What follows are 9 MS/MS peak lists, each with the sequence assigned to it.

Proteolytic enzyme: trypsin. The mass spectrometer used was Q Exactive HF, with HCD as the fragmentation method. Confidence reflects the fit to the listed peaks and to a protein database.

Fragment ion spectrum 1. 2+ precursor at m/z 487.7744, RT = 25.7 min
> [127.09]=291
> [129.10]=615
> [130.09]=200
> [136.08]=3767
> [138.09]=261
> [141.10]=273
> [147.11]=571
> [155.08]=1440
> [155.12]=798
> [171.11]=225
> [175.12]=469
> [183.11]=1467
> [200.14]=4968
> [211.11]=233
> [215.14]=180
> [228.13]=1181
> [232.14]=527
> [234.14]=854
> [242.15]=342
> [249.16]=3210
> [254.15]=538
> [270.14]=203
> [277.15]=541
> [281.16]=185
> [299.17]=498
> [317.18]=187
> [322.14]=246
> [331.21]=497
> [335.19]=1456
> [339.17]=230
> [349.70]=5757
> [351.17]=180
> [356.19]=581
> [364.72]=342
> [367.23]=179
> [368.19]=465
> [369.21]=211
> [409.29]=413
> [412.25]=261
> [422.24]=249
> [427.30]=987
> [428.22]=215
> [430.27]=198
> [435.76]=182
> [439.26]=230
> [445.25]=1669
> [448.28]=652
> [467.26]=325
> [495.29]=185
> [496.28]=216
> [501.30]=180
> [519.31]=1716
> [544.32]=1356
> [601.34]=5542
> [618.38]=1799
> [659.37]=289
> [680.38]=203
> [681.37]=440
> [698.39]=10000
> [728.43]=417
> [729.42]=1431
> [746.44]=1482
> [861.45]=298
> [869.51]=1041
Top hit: IYPGVNVGR
Chance of being right: 99%
Molecular formula: C44H71N13O12
Theoretical neutral mass: 973.5345 Da
Error: -0.3 ppm
Peak annotations: int PG-28 (127.09), immonium Y (136.08), int PG (155.08), y1 (175.12), y2 (232.14), a2 (249.16), int PGV (254.15), b2 (277.15), y3 (331.21), y7^2 (349.70), b3-18 (356.19), int PGVN (368.19), y4-17 (428.22), y4 (445.25), int PGVNV (467.26), y5 (544.32), y6 (601.34), y7-17 (681.37), y7 (698.39), y8 (861.45)

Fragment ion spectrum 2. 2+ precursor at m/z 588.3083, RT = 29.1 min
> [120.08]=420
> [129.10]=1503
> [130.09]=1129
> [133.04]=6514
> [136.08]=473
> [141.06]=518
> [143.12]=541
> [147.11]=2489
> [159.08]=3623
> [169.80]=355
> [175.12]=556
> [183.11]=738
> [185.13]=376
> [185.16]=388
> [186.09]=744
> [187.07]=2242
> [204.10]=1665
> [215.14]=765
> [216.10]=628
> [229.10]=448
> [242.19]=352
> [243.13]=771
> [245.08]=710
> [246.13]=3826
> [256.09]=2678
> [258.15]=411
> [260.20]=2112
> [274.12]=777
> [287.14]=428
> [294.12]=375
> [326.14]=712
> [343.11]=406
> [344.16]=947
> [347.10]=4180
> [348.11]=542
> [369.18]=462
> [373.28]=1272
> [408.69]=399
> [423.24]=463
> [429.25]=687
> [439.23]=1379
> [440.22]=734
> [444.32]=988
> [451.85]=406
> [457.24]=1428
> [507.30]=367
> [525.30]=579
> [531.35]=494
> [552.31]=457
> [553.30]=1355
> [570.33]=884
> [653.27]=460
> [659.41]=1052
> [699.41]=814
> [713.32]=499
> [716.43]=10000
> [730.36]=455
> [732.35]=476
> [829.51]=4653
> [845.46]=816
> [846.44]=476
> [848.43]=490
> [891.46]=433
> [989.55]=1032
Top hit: DAC(+57.02)LGNTALLK
Chance of being right: 99%
Molecular formula: C49H86N14O17S
Theoretical neutral mass: 1174.6016 Da
Error: +0.4 ppm
Peak annotations: y1-18 (129.10), y1-17 (130.09), immonium C(cam) (133.04), y1 (147.11), a2 (159.08), int AL (185.13), b2 (187.07), int NT (216.10), y2-18 (242.19), int C(+57.02)L-28 (246.13), y2 (260.20), int C(+57.02)L (274.12), int NTA (287.14), int GNTA (344.16), b3 (347.10), y3 (373.28), y4 (444.32), y6 (659.41), y7-17 (699.41), y7 (716.43), y8 (829.51), y9 (989.55)

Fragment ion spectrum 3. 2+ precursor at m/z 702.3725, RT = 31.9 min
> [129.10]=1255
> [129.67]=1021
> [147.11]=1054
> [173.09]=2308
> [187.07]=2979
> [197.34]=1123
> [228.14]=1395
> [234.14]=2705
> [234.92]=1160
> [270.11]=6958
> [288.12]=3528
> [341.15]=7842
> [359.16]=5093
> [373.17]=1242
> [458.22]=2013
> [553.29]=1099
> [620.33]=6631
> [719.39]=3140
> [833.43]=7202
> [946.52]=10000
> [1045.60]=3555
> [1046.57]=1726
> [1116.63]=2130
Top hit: DATAVLNVGTDISK
Chance of being right: 99%
Molecular formula: C59H102N16O23
Theoretical neutral mass: 1402.7304 Da
Error: +0.1 ppm
Peak annotations: y1-18 (129.10), y1 (147.11), int AT (173.09), b2 (187.07), int LN (228.14), y2 (234.14), b3-18 (270.11), b3 (288.12), b4-18 (341.15), b4 (359.16), int VGTD (373.17), b5 (458.22), y6 (620.33), y7 (719.39), y8 (833.43), y9 (946.52), y10 (1045.60), y11 (1116.63)

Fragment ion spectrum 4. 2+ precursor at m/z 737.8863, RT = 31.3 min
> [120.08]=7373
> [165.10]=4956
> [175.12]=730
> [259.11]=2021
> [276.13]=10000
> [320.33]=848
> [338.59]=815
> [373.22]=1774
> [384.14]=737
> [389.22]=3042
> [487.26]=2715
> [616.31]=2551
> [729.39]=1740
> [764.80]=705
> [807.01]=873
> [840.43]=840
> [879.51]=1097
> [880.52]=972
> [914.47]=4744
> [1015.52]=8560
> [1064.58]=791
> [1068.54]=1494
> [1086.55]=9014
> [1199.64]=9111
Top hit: FQLATGQLENPTR
Chance of being right: 99%
Molecular formula: C64H103N19O21
Theoretical neutral mass: 1473.7576 Da
Error: +0.3 ppm
Peak annotations: immonium F (120.08), y1 (175.12), b2-17 (259.11), b2 (276.13), y3 (373.22), b3 (389.22), y4 (487.26), y5 (616.31), y6 (729.39), y7-17 (840.43), y8 (914.47), y9 (1015.52), y10-18 (1068.54), y10 (1086.55), y11 (1199.64)

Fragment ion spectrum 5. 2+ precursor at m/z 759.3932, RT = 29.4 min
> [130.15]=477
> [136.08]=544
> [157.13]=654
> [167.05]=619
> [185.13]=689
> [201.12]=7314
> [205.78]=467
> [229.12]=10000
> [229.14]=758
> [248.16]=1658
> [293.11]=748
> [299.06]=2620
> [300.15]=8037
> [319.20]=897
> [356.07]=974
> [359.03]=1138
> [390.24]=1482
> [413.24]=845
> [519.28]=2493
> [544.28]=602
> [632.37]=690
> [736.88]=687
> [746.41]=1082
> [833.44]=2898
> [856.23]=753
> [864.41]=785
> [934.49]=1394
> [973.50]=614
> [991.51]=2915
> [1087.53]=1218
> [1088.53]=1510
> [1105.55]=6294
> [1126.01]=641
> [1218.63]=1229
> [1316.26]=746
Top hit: DLALNGTSNIEAATK
Chance of being right: 99%
Molecular formula: C63H108N18O25
Theoretical neutral mass: 1516.7733 Da
Error: -1.0 ppm
Peak annotations: int LA-28 (157.13), int LA (185.13), a2 (201.12), b2 (229.12), y2 (248.16), b3 (300.15), y3 (319.20), y4 (390.24), b4 (413.24), y5 (519.28), y11-18^2 (544.28), y6 (632.37), y7 (746.41), y8 (833.44), y9 (934.49), y10-18 (973.50), y10 (991.51), y11-18 (1087.53), y11-17 (1088.53), y11 (1105.55), y12 (1218.63)

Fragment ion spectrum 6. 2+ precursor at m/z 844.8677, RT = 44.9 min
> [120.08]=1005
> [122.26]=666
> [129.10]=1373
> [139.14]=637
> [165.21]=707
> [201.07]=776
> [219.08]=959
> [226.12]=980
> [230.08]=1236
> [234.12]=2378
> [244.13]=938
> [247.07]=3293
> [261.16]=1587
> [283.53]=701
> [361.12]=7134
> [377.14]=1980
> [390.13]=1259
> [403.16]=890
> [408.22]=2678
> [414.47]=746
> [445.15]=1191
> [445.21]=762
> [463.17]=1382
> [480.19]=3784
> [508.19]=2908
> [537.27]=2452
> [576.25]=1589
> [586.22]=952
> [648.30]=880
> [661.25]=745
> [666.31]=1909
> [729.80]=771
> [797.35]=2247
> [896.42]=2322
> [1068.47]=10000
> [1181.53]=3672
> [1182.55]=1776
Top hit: MDNFIGDVMEEFNK
Chance of being right: 99%
Molecular formula: C73H109N17O25S2
Theoretical neutral mass: 1687.7222 Da
Error: -0.8 ppm
Peak annotations: immonium F (120.08), y1-18 (129.10), a2 (219.08), int DN (230.08), y2-17 (244.13), b2 (247.07), y2 (261.16), b3 (361.12), int DNF (377.14), int MEE (390.13), int GDVM (403.16), y3 (408.22), a4 (480.19), b4 (508.19), y4 (537.27), y5-18 (648.30), y5 (666.31), y6 (797.35), y7 (896.42), y9 (1068.47)

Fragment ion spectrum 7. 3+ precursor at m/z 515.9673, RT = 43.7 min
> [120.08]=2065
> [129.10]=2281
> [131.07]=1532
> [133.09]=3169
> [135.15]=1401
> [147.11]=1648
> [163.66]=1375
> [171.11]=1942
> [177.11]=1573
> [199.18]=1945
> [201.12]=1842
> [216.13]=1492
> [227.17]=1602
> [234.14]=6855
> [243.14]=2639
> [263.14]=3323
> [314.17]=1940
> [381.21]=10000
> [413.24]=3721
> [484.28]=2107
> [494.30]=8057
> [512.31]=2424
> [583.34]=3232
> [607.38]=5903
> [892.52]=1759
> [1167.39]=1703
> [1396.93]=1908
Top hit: VALEVAAGDLIIFSK
Chance of being right: 99%
Molecular formula: C72H120N16O21
Theoretical neutral mass: 1544.8814 Da
Error: -0.9 ppm
Peak annotations: immonium F (120.08), y1-18 (129.10), y1 (147.11), b2 (171.11), int LI-28 (199.18), y2-18 (216.13), int LI (227.17), y2 (234.14), int ALE (314.17), y3 (381.21), b4 (413.24), y4 (494.30), b5 (512.31), b6 (583.34), y5 (607.38)

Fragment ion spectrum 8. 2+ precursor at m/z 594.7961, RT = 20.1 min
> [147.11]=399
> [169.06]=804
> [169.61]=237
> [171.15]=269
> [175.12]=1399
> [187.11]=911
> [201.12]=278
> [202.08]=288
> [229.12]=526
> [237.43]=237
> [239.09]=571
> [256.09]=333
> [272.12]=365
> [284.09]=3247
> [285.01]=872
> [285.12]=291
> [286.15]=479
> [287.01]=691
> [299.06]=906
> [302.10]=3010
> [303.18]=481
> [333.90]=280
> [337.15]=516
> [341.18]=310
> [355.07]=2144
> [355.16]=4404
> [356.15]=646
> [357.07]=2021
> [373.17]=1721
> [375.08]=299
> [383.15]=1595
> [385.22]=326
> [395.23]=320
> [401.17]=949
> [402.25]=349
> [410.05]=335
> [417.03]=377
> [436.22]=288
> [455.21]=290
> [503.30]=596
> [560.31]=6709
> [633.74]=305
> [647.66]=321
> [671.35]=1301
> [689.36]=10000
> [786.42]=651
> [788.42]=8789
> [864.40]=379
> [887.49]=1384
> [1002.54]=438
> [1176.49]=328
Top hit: EGDVVEGTVQR
Chance of being right: 99%
Molecular formula: C48H81N15O20
Theoretical neutral mass: 1187.5782 Da
Error: -0.5 ppm
Peak annotations: b2-18 (169.06), y1 (175.12), int TV (201.12), int VE (229.12), int GDV (272.12), b3-18 (284.09), y2-17 (286.15), b3 (302.10), y2 (303.18), a4 (373.17), b4-18 (383.15), y3-17 (385.22), b4 (401.17), y3 (402.25), y4 (503.30), y5 (560.31), y6-18 (671.35), y6 (689.36), y7 (788.42), y8 (887.49)

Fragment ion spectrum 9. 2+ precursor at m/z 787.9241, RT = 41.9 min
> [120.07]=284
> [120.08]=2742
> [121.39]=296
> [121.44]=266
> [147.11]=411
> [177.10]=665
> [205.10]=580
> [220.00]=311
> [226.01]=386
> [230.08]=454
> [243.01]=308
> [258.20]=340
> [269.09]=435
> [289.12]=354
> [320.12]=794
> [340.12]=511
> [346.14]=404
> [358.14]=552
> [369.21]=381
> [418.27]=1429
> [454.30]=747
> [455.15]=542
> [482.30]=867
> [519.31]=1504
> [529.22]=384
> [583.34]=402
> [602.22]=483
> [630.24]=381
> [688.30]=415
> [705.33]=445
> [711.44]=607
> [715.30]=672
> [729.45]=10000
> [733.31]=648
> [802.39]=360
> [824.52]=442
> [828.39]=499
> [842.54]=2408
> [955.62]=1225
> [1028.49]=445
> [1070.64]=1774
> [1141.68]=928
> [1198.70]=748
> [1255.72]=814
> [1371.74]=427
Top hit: FGDGGADLLPLTGLTK
Chance of being right: 99%
Molecular formula: C71H115N17O23
Theoretical neutral mass: 1573.8352 Da
Error: -1.0 ppm
Peak annotations: immonium F (120.08), y1 (147.11), a2 (177.10), b2 (205.10), int GDG (230.08), b3 (320.12), int PLTG (369.21), y4 (418.27), int PLTGL (482.30), y5 (519.31), int PLTGLT (583.34), b7-18 (602.22), y7-18 (711.44), b8-18 (715.30), y7 (729.45), b8 (733.31), y8-18 (824.52), b9-18 (828.39), y8 (842.54), y9 (955.62), y10 (1070.64), y11 (1141.68), y12 (1198.70), y13 (1255.72)